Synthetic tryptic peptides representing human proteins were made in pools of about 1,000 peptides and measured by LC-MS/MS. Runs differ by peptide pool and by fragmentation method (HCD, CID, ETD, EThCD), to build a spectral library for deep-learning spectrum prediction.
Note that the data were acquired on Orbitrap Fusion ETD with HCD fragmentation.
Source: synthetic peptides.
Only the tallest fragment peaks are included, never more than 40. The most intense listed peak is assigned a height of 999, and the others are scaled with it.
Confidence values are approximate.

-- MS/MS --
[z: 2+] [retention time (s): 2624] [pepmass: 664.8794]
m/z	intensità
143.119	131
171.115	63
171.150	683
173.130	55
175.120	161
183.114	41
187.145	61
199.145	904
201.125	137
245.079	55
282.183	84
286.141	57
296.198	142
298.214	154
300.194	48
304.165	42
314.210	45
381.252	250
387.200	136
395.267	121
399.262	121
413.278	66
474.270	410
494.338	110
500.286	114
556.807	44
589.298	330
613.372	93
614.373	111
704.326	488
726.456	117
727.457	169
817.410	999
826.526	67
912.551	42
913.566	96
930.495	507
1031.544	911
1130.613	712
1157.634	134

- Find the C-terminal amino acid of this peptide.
  Arginine, symbol R.

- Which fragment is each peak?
  817.410 → y7
1031.544 → y9
199.145 → b2
1130.613 → y10
171.150 → a2
930.495 → y8
704.326 → y6
474.270 → y4
589.298 → y5
381.252 → b4-H2O
175.120 → y1
298.214 → b3
296.198 → VTI-H2O internal
201.125 → VT internal
143.119 → GI-CO internal
399.262 → b4
494.338 → b5-H2O
282.183 → VVT-H2O internal
413.278 → VVTI internal
171.115 → GI internal
286.141 → DGI internal
173.130 → VT-CO internal
300.194 → VVT internal
314.210 → VTI internal
556.807 → y10-H2O^2
304.165 → y2
183.114 → VT-H2O internal

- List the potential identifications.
  VVVTILDDGIER [near certain]

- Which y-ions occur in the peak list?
  y1, y2, y4, y5, y6, y7, y8, y9 and y10.

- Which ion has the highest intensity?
  The peak at m/z 817.410 is assigned to y7, which represents the last 7 residues (LDDGIER), charge 1+.

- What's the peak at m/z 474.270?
  m/z 474.270 is due to y4, that is, the last 4 residues (GIER), charge 1+.